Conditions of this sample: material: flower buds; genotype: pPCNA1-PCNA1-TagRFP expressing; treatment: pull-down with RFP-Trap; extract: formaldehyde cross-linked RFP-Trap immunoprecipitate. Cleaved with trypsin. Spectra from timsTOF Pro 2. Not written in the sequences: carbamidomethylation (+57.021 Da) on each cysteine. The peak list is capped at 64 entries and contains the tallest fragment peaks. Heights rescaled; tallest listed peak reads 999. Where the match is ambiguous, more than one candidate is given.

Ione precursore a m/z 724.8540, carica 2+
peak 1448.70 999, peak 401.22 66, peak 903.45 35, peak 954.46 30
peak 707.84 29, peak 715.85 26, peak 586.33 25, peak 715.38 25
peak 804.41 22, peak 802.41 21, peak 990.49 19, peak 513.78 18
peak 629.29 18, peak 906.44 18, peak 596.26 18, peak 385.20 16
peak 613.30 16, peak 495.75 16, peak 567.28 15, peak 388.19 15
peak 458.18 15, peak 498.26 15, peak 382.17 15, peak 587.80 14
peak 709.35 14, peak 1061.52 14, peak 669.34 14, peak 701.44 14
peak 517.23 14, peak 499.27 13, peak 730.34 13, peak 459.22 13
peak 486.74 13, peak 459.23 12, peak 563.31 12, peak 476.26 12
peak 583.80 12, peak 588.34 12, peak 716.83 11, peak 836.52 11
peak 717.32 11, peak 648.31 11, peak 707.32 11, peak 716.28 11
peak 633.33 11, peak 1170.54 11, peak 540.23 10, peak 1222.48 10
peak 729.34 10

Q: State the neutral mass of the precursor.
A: Neutral mass: 1447.693 Da; formula: (m/z − 1.00728) × 2.

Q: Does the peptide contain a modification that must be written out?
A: Yes, record cyclisation to pyroglutamate on the N-terminus.

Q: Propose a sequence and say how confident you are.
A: (pyro)-QYLASTSEGKPER
How sure: 0.99

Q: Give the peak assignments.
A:
| m/z | ion |
|---|---|
| 388.19 | b3 |
| 401.22 | y3 |
| 486.74 | y9-H2O(2+) |
| 495.75 | y9(2+) |
| 586.33 | y5 |
| 629.29 | b6-H2O |
| 669.34 | y12(2+) |
| 715.38 | y6 |
| 715.85 | precursor-H2O(2+) |
| 717.32 | b7-NH3 |
| 802.41 | y7 |
| 903.45 | y8 |
| 990.49 | y9 |
| 1061.52 | y10 |
| 1448.70 | precursor |